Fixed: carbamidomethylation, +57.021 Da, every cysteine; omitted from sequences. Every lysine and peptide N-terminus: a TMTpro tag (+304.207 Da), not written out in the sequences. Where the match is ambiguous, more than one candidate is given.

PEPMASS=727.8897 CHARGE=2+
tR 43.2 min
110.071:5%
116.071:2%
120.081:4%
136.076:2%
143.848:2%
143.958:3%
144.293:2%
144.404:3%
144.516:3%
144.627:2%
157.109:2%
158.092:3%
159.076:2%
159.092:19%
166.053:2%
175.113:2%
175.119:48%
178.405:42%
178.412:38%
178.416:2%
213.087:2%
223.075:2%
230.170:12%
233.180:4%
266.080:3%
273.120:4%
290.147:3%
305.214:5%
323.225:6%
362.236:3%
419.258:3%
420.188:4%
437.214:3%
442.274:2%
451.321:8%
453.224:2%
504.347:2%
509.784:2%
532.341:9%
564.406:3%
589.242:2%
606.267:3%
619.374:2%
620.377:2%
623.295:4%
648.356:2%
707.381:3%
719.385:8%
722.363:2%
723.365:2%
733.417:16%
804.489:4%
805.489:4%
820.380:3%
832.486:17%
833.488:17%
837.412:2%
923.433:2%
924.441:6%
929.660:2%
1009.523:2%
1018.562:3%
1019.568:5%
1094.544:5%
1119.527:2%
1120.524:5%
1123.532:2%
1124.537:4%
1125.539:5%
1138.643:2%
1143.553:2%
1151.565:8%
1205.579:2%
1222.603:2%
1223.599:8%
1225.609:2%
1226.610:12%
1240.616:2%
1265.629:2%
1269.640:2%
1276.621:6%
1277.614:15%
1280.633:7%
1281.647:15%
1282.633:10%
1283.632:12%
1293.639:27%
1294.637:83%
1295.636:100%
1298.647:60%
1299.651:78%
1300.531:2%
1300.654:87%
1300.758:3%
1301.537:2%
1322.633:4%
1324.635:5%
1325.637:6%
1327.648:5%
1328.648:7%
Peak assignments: 175.119 (y1), 159.092 (W immonium), 833.488 (b6 isotope), 832.486 (b6), 733.417 (b5), 532.341 (b3), 305.214 (tag ion), 420.188 (y3-NH3), 805.489 (a6 isotope), 273.120 (y2-NH3), 804.489 (a6), 120.081 (F immonium), 623.295 (y4), 419.258 (b2), 362.236 (b1), 290.147 (y2), 606.267 (y4-NH3), 158.092 (y1-NH3), 437.214 (y3), 1018.562 (b7), 619.374 (b4), 504.347 (a3), 923.433 (y7), 722.363 (y5), 157.109 (y1-H2O)
Candidate peptides:
  GGISNVWFDR (prob. 99%)
Theoretical neutral mass: 1453.7639 Da
Precursor error: +0.7 ppm
Explained intensity: 19%
Bond coverage: 9 of 9
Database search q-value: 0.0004
Source protein: Lysophospholipase-like protein 1 (LYPLAL1, Q5VWZ2)
Protein positions: 71-80
Protein's organism: Homo sapiens
Order taken from the database: none

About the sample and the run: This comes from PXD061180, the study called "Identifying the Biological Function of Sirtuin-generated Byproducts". The origin of the sample is Homo sapiens. Sample conditions: strain: HCT116; material: cell lysate; extract: soluble fraction after 48-58 °C heat gradient; multiplexed treatments: water control, O-acetyl-ADP-ribose, ADP-ribose, nicotinamide, NAD, AMP (1 mM each). The sample was digested using trypsin. Spectra from Orbitrap Fusion Lumos, fragmentation method HCD.